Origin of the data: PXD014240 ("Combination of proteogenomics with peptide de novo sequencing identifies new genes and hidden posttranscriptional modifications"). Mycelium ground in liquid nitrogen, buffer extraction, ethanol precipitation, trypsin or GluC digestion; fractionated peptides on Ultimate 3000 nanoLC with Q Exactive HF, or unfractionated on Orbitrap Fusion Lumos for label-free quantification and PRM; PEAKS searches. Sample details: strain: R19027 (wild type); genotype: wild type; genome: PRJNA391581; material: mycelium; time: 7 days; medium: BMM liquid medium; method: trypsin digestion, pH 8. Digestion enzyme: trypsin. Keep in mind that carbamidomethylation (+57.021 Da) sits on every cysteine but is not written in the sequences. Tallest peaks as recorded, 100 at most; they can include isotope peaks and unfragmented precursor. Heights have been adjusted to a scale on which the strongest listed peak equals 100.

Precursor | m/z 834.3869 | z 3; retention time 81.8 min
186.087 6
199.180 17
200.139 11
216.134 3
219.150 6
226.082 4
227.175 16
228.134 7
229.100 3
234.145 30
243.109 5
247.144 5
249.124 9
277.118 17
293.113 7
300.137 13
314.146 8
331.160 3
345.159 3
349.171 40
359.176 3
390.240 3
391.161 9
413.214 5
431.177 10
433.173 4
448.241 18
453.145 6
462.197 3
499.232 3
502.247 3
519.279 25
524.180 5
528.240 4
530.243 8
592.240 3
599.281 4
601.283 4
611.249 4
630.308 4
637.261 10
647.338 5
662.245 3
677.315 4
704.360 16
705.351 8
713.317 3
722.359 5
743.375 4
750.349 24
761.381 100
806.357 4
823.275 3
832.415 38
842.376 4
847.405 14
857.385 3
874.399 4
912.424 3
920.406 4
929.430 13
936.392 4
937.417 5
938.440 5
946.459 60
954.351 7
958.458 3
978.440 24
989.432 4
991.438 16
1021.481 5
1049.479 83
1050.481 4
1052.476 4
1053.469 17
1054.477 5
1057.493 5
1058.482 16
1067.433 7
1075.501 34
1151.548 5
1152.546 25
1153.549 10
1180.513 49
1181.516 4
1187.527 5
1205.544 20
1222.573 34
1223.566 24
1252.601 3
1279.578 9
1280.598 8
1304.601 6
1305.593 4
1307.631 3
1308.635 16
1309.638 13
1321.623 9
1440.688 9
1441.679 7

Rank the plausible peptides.
ILYECAPMAMVFENAGGQAVDSK [99%]

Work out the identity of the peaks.
y2+ = 234.145 | y3+ = 349.171 | y4+ = 448.241 | y6+ = 647.338 | y7+ = 704.360 | y8+ = 761.381 | y9+ = 832.415 | y10+ = 946.459 | y11+ = 1075.501 | y12+ = 1222.573 | y13+ = 1321.623 | b2+ = 227.175 | b3+ = 390.240 | b4+ = 519.279 | b6+ = 750.349 | b7+ = 847.405 | b8+ = 978.440 | b9+ = 1049.479 | b10+ = 1180.513 | b11+ = 1279.578 | y2-H2O+ = 216.134 | y3-H2O+ = 331.160 | y5-NH3+ = 502.247 | y6-NH3+ = 630.308 | y8-H2O+ = 743.375 | y10-NH3+ = 929.430 | y11-H2O+ = 1057.493 | y11-NH3+ = 1058.482 | y12-NH3+ = 1205.544 | y13-NH3+ = 1304.601 | a2+ = 199.180 | a6+ = 722.359 | a9+ = 1021.481 | int(NA) = 186.087 | int(VF-CO) = 219.150 | int(PM) = 229.100 | int(NAG) = 243.109 | int(VF) = 247.144 | int(FE-CO) = 249.124 | int(FE) = 277.118 | int(YE) = 293.113 | int(APM) = 300.137 | int(AGGQ) = 314.146 | int(FEN) = 391.161 | int(PMAM) = 431.177 | int(YEC) = 453.145 | int(FENA) = 462.197 | int(YECA) = 524.180 | int(PMAMV) = 530.243 | int(PMAMVF) = 677.315 | b9+ 13C = 1050.481 | b10+ 13C = 1181.516 | y12+ 13C = 1223.566
Further peaks fit a co-eluting peptide: NLMGVVDDWNALYR, 2+, precursor 833.41. Ions: b2+ = 228.134 | b3+ = 359.176 | y8+ = 1052.476 | y9+ = 1151.548 | y11+ = 1307.631